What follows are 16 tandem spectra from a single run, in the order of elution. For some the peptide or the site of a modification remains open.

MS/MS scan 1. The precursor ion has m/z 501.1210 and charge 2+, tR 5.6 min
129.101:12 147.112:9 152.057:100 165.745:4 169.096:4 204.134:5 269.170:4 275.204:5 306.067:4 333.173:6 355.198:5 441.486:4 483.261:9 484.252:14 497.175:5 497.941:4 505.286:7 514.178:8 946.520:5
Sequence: not identified

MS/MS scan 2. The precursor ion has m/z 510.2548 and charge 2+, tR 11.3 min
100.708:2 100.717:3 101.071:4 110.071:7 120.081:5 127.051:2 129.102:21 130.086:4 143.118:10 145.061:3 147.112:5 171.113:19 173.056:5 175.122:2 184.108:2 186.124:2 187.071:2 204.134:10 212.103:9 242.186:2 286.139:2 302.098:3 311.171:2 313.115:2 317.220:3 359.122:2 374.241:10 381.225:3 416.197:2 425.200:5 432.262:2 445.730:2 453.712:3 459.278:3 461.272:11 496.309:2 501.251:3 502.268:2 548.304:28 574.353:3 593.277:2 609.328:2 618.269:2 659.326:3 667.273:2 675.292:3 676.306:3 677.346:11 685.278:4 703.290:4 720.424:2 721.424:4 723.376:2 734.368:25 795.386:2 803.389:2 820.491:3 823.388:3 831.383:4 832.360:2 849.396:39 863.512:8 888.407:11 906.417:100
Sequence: DGK[+42.0106]ESSGKAV (confidence 99%)
Matched peaks: immonium K(ac) 143.118, a2 145.061, y2-H2O 171.113, b2 173.056, y3 317.220, y4 374.241, b8++ 416.197, y5 461.272, parent-H2O++ 501.251, y6 548.304, a7 675.292, y7 677.346, b7-H2O 685.278, b7 703.290, a8 803.389, b8 831.383

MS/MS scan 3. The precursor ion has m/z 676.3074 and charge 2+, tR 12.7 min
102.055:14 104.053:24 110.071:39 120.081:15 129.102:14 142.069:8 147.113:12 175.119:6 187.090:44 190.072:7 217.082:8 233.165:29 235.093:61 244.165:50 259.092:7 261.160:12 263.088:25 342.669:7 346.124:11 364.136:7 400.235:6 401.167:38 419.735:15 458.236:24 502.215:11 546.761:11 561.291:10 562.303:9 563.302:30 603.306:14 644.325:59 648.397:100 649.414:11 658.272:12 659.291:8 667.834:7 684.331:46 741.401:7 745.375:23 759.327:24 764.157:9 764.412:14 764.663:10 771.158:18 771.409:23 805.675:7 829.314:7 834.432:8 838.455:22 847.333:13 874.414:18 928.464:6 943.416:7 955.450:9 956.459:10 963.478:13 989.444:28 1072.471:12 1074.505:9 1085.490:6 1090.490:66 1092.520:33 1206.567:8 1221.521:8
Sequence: no peptide assigned

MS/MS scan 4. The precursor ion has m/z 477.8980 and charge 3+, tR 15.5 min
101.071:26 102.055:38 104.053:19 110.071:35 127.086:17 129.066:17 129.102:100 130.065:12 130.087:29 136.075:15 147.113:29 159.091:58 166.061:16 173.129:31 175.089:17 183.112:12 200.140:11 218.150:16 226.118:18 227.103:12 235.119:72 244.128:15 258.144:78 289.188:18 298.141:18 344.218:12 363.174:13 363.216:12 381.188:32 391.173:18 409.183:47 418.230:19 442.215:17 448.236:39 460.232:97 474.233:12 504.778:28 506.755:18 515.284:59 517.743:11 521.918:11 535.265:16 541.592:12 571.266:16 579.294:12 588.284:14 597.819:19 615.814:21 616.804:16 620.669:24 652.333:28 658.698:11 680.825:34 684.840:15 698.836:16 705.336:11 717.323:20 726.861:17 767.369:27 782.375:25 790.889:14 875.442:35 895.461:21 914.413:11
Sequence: none found
Some peaks fit a peptide that may have been co-isolated: KAMQEEWLKDHPEAAK (4+, m/z 478.49): y1 147.113, b2 200.140, y2 218.150, y3 289.188, y4 418.230, y5 515.284, b5 588.284, b6 717.323, y7 767.369, y8 895.461

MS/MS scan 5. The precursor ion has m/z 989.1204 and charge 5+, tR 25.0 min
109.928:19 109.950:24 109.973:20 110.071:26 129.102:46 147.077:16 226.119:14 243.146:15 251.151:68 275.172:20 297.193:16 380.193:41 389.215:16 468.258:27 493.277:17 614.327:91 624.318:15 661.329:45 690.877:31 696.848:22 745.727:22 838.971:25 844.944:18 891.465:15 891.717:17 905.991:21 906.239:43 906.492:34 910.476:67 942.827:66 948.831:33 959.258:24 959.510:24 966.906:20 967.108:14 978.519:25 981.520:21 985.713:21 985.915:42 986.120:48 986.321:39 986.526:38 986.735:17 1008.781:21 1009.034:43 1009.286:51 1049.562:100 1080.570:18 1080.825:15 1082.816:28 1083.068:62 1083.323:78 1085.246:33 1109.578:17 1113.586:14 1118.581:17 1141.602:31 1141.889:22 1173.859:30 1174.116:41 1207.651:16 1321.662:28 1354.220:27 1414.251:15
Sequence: not identified

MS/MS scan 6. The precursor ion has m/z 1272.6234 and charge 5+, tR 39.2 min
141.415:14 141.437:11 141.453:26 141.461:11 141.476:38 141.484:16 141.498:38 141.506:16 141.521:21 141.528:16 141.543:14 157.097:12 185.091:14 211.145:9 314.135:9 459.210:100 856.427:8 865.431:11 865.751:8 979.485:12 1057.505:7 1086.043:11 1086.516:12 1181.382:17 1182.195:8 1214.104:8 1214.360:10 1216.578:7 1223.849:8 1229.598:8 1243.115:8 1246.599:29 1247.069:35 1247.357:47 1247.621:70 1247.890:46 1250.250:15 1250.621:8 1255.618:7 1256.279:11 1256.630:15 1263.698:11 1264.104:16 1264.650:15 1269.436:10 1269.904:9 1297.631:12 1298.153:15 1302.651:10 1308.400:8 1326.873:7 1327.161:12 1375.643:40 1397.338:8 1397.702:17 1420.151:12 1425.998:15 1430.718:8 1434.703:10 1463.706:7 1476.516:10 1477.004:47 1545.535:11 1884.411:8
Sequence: not identified

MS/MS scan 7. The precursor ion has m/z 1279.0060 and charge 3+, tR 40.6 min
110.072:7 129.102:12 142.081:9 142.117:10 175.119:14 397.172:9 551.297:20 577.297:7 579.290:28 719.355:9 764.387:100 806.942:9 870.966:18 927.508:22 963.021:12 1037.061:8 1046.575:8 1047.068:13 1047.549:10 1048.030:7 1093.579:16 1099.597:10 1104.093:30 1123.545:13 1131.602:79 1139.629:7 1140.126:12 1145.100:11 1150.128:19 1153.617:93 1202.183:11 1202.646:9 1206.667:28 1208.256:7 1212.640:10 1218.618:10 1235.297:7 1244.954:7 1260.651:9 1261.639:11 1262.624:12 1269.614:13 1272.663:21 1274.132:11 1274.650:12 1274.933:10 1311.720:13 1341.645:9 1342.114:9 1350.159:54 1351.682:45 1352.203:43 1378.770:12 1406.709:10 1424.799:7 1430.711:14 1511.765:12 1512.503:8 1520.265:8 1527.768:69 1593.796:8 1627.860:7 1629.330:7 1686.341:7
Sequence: none found

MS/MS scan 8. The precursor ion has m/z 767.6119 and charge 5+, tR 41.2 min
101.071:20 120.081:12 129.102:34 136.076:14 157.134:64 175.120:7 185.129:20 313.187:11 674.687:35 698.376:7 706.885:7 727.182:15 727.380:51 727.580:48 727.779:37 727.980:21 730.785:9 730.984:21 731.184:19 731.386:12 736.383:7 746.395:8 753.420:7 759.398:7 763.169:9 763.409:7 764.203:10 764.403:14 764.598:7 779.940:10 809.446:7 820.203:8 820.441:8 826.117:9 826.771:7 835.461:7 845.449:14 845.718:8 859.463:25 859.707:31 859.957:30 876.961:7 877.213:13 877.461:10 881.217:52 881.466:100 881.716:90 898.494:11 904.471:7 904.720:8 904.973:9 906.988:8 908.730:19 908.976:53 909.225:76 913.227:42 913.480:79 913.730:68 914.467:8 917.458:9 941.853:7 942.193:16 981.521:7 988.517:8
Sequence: unassigned

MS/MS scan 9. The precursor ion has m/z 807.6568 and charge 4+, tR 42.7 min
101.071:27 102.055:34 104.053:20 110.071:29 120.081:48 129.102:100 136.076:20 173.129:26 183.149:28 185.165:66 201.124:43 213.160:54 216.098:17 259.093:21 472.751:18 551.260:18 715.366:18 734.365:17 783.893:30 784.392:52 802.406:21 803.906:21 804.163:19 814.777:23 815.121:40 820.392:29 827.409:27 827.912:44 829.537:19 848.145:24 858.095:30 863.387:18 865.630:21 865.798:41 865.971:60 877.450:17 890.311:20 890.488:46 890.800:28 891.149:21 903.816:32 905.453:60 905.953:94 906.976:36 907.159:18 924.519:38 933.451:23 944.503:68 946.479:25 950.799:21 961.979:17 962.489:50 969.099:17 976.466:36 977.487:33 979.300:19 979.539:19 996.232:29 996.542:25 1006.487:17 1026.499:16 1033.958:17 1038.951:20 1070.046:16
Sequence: no reliable match

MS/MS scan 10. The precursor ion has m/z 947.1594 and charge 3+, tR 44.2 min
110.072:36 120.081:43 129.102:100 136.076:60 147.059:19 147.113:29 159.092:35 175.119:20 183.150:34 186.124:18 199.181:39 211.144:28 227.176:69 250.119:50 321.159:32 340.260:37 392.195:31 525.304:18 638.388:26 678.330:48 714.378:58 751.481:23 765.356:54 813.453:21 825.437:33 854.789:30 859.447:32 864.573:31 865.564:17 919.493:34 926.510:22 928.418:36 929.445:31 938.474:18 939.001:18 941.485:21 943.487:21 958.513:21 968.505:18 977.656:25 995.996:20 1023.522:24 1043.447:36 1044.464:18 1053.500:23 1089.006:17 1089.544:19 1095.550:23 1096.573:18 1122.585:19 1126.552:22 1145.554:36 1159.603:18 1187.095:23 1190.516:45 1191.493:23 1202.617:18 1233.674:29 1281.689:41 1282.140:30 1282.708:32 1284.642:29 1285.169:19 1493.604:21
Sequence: none found

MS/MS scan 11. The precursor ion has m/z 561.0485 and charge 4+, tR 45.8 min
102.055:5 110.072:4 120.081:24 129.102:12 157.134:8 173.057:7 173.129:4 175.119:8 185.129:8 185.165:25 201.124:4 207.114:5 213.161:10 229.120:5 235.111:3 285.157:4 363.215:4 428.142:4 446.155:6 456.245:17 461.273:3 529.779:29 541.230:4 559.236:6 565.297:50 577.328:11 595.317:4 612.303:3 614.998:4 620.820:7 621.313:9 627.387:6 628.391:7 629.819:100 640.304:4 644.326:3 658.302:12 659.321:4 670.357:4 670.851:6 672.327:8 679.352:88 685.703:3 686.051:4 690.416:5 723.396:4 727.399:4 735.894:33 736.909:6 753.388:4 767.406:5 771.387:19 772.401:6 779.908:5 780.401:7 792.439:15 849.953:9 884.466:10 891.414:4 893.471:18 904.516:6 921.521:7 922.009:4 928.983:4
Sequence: unknown

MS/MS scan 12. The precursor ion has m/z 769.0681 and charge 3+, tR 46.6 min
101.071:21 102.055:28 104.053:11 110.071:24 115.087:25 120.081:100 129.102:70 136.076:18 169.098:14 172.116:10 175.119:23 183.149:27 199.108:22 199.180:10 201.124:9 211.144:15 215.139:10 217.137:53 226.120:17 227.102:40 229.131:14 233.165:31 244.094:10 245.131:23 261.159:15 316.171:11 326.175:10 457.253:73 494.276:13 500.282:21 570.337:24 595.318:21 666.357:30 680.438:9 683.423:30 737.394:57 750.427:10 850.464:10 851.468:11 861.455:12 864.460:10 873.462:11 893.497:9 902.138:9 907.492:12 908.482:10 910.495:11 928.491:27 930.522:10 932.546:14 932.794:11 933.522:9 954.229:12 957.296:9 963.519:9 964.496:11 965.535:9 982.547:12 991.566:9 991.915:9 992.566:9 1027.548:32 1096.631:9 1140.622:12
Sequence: no confident match
Some peaks fit a peptide that may have been co-isolated: MIAPIIDQLSTELAGKIKVGKVDVDANNGLAATYGVR (5+, m/z 769.03): y1 175.119, b2 245.131, b3 316.171, y4 494.276, y5 595.318, y6 666.357, y7 737.394

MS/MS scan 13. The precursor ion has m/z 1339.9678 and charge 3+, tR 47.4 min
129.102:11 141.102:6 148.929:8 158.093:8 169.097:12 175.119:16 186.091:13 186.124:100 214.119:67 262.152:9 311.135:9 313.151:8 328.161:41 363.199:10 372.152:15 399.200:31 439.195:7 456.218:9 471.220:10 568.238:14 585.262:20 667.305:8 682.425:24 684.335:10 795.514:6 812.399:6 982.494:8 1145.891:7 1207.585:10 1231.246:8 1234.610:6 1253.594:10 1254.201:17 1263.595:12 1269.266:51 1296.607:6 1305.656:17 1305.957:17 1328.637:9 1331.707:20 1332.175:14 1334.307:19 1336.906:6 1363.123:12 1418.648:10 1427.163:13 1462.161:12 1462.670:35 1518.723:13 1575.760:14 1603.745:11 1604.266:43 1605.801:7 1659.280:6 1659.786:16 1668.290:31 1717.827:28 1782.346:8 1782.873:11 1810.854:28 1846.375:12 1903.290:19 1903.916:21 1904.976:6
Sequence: no confident match

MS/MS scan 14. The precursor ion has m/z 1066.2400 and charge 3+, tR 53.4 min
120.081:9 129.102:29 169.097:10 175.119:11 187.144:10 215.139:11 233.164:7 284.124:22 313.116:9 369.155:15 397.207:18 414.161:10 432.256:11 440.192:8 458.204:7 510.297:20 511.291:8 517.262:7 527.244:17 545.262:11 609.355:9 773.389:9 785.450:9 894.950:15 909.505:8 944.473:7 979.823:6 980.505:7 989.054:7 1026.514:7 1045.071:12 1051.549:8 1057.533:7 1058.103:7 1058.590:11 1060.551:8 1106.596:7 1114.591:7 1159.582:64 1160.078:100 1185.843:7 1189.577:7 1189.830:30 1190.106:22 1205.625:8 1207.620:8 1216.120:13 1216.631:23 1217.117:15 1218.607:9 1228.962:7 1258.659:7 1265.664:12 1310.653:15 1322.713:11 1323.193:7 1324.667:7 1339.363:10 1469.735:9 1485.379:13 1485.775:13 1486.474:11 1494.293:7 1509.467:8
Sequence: unidentified

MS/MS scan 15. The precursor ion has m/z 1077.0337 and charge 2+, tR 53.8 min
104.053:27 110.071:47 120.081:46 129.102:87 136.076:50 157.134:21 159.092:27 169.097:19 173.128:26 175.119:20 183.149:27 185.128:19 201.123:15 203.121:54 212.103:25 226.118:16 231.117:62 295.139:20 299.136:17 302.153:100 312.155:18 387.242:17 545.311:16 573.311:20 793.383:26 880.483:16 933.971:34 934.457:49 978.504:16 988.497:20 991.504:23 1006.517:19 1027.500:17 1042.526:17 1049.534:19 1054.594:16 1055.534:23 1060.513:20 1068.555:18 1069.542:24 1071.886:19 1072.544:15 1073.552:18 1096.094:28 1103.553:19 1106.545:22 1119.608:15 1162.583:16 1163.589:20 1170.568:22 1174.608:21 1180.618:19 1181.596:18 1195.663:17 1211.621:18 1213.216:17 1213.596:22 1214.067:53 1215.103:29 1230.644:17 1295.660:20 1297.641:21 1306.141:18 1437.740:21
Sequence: unassigned

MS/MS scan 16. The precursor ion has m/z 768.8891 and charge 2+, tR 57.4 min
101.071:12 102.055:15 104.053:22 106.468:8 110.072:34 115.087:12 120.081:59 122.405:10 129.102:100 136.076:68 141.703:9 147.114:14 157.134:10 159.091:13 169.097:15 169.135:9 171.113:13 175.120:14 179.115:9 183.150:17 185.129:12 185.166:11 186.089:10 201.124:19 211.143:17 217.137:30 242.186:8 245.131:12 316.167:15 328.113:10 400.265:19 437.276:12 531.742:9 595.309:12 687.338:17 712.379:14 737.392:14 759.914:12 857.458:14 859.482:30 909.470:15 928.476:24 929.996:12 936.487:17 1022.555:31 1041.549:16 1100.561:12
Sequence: unassigned

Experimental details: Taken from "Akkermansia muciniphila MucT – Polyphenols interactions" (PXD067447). Species of origin: Akkermansia muciniphila ATCC BAA-835. Sample details: strain: MucT (ATCC BAA-835); material: cells; medium: basal medium; treatment: vehicle control; time: 12 h. For digestion, trypsin was used. The measurements used Orbitrap Exploris 480 as the mass spectrometer and HCD for fragmentation.